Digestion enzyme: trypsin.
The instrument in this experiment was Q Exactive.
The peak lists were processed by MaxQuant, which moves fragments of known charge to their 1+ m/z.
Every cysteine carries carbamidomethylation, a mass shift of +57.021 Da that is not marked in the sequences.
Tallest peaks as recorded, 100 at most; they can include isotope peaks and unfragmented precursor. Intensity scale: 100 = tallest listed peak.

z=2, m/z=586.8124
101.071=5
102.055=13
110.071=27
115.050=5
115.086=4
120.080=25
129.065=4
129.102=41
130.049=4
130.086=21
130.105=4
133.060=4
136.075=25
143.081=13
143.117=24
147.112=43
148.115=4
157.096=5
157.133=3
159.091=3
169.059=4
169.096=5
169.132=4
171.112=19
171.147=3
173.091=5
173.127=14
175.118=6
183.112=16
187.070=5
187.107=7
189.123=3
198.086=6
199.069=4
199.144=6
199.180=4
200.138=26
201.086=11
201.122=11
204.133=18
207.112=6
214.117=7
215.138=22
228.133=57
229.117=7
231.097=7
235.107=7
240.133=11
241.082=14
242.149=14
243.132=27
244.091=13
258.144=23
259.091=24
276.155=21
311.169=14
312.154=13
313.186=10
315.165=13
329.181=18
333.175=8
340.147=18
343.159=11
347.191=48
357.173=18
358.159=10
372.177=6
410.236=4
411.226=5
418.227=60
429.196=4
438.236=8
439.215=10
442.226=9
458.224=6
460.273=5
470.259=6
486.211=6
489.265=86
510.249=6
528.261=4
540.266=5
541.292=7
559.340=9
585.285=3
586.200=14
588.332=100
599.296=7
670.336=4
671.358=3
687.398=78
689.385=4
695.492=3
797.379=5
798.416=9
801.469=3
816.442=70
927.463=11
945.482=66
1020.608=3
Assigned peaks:
E immonium	102.06
b2	115.05
int AA-CO	115.09
y1-H2O	129.10
y1-NH3	130.09
y1-H2O M+1	130.11
int AA	143.08
int GI-CO	143.12
y1	147.11
y1 M+1	148.12
int GI	171.11
int VV-CO	171.15
int AE-CO	173.09
int VV	199.14
a3	200.14
int AE	201.09
int EV-CO	201.12
int AAA	214.12
int IE-CO	215.14
b3	228.13
int EV	229.12
int EE-CO	231.10
int EE-H2O	241.08
int VAA	242.15
int IE	243.13
y2-H2O	258.14
int EE	259.09
y2	276.16
int VAAA	313.19
y3-H2O	329.18
int EEV-H2O	340.15
int AAAE	343.16
y3	347.19
b4	357.17
int EEV	358.16
int IEE	372.18
y4	418.23
int GIEE	429.20
y5	489.27
y7	687.40
y8	816.44
y9	945.48
Best candidate: GGIEEVVAAAEK (confidence 0.99)
Modified residues: none
Precursor error: +1.5 ppm
Matched intensity: 64%
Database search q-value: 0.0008
Observed mass: 1171.610 Da